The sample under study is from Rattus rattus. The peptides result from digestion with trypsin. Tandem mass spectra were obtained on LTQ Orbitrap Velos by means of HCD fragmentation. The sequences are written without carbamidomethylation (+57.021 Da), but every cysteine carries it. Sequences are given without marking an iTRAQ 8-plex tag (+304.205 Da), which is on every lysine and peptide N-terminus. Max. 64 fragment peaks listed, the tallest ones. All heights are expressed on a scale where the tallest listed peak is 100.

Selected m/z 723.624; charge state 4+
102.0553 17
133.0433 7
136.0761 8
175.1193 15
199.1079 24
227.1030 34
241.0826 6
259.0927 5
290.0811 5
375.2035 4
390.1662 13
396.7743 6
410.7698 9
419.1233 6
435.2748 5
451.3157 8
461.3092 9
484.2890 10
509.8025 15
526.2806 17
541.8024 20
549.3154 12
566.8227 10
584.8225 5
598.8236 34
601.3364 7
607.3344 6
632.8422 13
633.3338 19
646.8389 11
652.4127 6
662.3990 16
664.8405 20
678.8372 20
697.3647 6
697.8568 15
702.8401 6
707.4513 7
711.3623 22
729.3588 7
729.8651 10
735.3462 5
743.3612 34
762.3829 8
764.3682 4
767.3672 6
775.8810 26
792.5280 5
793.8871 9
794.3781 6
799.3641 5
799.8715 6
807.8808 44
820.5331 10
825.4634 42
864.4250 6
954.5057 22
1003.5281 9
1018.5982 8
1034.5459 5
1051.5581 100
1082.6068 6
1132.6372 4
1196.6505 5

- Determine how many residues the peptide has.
  Length: 20 residues.

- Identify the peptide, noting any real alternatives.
  RVFIM[Oxidation]DNCEELIPEYLNFIR
Assignment confidence: very high, 99%

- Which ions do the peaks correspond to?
  102.0553 [immonium E], 133.0433 [immonium C(cam)], 136.0761 [immonium Y], 175.1193 [y(1)], 199.1079 [int. PE-CO], 227.1030 [int. PE], 241.0826 [int. EE-H2O], 259.0927 [int. EE], 290.0811 [int. CE], 375.2035 [int. LNF], 390.1662 [int. PEY], 410.7698 [b(4)²⁺], 419.1233 [int. CEE], 435.2748 [y(3)], 461.3092 [b(1)], 484.2890 [b(5)²⁺], 526.2806 [y(8)²⁺], 541.8024 [b(6)²⁺], 549.3154 [y(4)], 598.8236 [b(7)²⁺], 662.3990 [y(5)], 678.8372 [b(8)²⁺], 707.4513 [b(3)], 743.3612 [b(9)²⁺], 764.3682 [int. PEYLNF], 799.3641 [b(10)-NH3²⁺], 799.8715 [b(10)-NH3²⁺ iso1], 807.8808 [b(10)²⁺], 820.5331 [b(4)], 825.4634 [y(6)], 864.4250 [b(11)²⁺], 954.5057 [y(7)], 1018.5982 [b(6)-CH4SO], 1051.5581 [y(8)], 1082.6068 [b(6)], 1132.6372 [b(7)-CH4SO], 1196.6505 [b(7)]

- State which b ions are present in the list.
  b1, b3, b4, b5, b6, b7, b8, b9, b10 and b11.

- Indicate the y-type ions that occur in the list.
  y1, y3, y4, y5, y6, y7 and y8.